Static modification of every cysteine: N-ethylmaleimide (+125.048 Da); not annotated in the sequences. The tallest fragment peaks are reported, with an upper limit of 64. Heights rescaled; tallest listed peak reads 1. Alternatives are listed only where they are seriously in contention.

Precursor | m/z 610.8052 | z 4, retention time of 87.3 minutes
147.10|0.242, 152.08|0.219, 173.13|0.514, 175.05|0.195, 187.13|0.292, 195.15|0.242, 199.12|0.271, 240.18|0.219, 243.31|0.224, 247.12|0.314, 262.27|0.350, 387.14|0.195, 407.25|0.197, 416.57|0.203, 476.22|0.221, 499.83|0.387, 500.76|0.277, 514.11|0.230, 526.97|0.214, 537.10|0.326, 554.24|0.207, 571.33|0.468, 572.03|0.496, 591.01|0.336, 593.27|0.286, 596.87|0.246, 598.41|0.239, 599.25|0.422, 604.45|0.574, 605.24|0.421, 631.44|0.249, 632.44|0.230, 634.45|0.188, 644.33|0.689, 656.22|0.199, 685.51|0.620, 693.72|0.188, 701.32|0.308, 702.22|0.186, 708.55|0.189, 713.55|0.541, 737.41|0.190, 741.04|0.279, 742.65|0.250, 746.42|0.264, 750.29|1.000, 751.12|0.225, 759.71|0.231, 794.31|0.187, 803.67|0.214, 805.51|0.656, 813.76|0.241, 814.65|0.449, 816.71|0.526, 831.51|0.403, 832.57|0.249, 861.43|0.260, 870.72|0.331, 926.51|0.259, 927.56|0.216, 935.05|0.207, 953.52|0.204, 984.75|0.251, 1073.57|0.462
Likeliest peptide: TNEKVELQELN[Deamidated]DRFANYIDK
Confidence: more likely than not
Lower-ranked matches: TNEKVELQELNDRFAN[Deamidated]YIDK (less likely)
Positional isomers that this scan does not fully resolve.
Measured neutral mass: 2439.192 Da
Fragment assignments (top candidate): y_1 (147.10) | y_2 (262.27) | y_8^2 (514.11) | y_11^2 (685.51) | y_12^2 (750.29) | y_15^2 (935.05) | y_16^2 (984.75) | y_18^3 (742.65) | b_6 (701.32) | b_10^2 (593.27) | y_5-H2O (634.45) | b_2-NH3 (199.12) | y_14^2 or y_7 (870.72)

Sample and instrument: The study's record names Homo sapiens and Mus musculus. Sample conditions: extract: in-gel tryptic digest. Protein cleavage by trypsin. Fragmentation by HCD; spectra measured on Orbitrap Fusion Lumos. Fragment m/z values are accurate only to about 0.5.